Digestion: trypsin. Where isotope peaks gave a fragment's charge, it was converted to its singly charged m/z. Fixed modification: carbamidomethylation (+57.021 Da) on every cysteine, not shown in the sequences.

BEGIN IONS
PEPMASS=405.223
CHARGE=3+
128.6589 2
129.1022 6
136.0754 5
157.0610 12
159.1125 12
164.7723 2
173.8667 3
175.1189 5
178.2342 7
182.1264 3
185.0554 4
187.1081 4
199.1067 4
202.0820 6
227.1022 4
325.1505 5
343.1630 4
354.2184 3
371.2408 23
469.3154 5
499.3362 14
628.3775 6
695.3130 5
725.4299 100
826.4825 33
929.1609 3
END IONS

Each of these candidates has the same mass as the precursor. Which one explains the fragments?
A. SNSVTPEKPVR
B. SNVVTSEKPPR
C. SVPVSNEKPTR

A - SNSVTPEKPVR. Per candidate, the matched b and y ions number 7 for A, 2 for B and 2 for C.

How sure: 99%
Fragment matches:
internal-SV-CO: 159.1125
y1: 175.1189
b2-NH3: 185.0554
internal-SV: 187.1081
internal-TP: 199.1067
b2: 202.0820
internal-PE: 227.1022
y3: 371.2408
y4: 499.3362
y5: 628.3775
y6: 725.4299
y7: 826.4825